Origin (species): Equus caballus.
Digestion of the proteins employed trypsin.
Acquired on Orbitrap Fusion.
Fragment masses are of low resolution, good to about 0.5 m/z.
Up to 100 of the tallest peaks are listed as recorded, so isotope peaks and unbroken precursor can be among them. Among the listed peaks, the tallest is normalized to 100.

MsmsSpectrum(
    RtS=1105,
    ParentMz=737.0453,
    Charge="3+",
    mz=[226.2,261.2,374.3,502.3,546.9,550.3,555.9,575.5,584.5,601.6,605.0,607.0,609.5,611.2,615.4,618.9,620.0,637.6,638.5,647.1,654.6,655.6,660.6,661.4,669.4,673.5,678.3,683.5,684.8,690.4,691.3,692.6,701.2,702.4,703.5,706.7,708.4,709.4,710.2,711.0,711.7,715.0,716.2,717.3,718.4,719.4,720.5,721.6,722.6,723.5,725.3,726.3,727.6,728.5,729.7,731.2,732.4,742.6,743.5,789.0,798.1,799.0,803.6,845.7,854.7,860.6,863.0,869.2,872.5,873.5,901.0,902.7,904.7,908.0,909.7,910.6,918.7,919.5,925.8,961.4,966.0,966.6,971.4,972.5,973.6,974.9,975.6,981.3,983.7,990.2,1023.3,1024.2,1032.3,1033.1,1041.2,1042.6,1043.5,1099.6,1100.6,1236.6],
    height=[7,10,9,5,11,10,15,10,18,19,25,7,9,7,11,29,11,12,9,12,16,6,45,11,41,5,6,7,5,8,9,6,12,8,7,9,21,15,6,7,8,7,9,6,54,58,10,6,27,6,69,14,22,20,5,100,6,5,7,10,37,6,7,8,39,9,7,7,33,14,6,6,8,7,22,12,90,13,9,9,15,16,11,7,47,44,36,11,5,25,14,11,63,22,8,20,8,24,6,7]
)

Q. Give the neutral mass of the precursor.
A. With 1.00728 as the proton mass, (m/z − 1.00728) × 3 = 2208.114 Da.

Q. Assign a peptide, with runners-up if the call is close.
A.
- TEELNREVAGHTEQLQINK	0.99

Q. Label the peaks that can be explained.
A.
y2: 261.2
y3: 374.3
y4: 502.3
b10^2+: 550.3
y9^2+: 555.9
y10-H2O^2+: 575.5
y10^2+: 584.5
y5: 615.4
b11^2+: 618.9
y12^2+ or b12^2+: 669.4
precursor-H2O^3+: 731.2
b14-H2O^2+: 789.0
b14^2+: 798.1
b15-H2O^2+: 845.7
b15^2+: 854.7
y15^2+: 869.2
b7 or y7: 872.5
b16-H2O^2+: 909.7
b16^2+: 918.7
y16^2+: 925.8
b8: 971.4
b8 13C: 972.5
y8: 973.6
b17^2+: 974.9
y17^2+: 990.2
b18-H2O^2+: 1023.3
b18^2+: 1032.3
b9: 1042.6
b9 13C: 1043.5
b10: 1099.6
b10 13C: 1100.6
b11: 1236.6